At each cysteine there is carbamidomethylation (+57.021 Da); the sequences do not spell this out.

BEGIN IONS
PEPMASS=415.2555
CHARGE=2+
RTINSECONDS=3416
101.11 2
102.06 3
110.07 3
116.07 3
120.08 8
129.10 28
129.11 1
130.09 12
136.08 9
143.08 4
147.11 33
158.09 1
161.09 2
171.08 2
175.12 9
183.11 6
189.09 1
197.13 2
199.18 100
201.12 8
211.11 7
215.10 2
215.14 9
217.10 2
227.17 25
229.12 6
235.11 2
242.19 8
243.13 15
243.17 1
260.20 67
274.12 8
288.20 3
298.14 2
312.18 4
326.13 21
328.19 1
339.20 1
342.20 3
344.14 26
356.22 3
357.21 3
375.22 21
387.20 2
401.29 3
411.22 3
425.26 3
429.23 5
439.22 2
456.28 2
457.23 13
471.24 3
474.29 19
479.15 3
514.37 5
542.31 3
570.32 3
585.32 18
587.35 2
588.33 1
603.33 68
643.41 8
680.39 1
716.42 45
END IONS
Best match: LLEVDLK - 60%; or ILEVDLK - 40%
I/L variants: identical fragment masses.
Annotation, assuming the first:
147.11  y1
260.20  y2
375.22  y3
474.29  y4
603.33  y5
716.42  y6
227.17  b2
356.22  b3
129.10  y1-H2O
130.09  y1-NH3
242.19  y2-H2O
243.17  y2-NH3
357.21  y3-H2O
456.28  y4-H2O
585.32  y5-H2O
199.18  a2
201.12  int(EV-CO)
211.11  int(EV-H2O)
215.10  int(VD)
215.14  int(LE-CO)
229.12  int(EV)
243.13  int(LE)
326.13  int(EVD-H2O)
328.19  int(VDL)
344.14  int(EVD)
457.23  int(LEVD)
101.11  Imm-K
102.06  Imm-E

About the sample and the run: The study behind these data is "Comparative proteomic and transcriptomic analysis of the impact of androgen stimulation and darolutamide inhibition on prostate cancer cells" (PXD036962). The analysed material came from Homo sapiens. Experimental condition: strain: VCaP; material: prostate cancer cell line. Proteins were cut into peptides with trypsin. These are HCD spectra acquired on Q Exactive Plus.